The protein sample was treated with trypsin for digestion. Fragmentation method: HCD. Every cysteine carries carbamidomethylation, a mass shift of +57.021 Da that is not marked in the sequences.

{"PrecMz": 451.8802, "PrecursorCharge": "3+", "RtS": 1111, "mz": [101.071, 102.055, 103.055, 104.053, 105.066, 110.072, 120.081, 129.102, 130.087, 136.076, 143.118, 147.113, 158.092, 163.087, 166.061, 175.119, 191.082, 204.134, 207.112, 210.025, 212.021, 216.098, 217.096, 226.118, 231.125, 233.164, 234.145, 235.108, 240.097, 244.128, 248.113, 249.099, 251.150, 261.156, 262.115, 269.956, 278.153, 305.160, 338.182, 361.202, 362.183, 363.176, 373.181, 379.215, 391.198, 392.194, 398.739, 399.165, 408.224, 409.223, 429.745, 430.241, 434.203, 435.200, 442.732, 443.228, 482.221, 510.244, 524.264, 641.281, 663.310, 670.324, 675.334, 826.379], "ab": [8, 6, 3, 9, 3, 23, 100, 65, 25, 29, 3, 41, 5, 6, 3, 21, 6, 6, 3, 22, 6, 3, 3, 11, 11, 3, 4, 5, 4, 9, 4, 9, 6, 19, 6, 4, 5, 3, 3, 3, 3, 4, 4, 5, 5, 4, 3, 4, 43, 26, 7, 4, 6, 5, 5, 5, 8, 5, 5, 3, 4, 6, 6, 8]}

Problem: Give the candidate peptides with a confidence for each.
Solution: FDKHYEQQMK [high]

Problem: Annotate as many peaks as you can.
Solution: [(101.071, "immonium Q"), (102.055, "immonium E"), (104.053, "immonium M"), (110.072, "immonium H"), (120.081, "immonium F"), (129.102, "y1-H2O"), (130.087, "y1-NH3"), (136.076, "immonium Y"), (147.113, "y1"), (235.108, "a2"), (278.153, "y2"), (391.198, "b3"), (482.221, "y7²⁺"), (510.244, "b4-H2O"), (663.310, "y5"), (826.379, "y6")]

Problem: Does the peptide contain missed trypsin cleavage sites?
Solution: 1 left uncut: after K3.

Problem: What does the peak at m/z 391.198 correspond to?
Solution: That peak, m/z 391.198, is b3: the first 3 residues (FDK), charge 1+.